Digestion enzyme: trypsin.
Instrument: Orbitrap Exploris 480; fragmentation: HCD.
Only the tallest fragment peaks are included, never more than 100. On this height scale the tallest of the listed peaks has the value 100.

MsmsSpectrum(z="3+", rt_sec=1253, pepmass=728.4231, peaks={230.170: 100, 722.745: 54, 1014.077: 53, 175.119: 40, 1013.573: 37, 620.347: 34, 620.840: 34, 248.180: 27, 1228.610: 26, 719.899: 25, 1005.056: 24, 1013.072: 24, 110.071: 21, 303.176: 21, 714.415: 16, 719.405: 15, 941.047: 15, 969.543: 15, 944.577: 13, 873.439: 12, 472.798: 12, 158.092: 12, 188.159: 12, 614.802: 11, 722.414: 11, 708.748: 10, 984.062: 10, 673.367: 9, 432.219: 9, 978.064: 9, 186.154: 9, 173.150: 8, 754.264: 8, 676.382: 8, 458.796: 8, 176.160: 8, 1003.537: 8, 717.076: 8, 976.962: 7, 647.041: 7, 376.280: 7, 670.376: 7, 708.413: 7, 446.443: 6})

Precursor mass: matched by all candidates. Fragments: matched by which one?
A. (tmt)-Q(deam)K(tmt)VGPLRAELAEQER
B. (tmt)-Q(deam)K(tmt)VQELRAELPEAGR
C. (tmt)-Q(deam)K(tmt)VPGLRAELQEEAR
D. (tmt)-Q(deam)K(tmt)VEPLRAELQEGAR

The answer is (tmt)-Q(deam)K(tmt)VEPLRAELQEGAR, option D. Matches among the b and y ions: 3 for A, 6 for B, 3 for C and 11 for D.

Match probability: 95%
Fragment annotation:
* 175.119 = y1
* 303.176 = y3
* 432.219 = y4
* 673.367 = y6
* 873.439 = y8
* 620.347 = y11^2
* 944.577 = b4
* 472.798 = b4^2
* 941.047 = b12^2
* 969.543 = b13^2
* 1005.056 = b14^2
* 158.092 = y1-NH3
* 722.414 = p-H2O^3
* 722.745 = p-NH3^3
* 230.170 = intact tag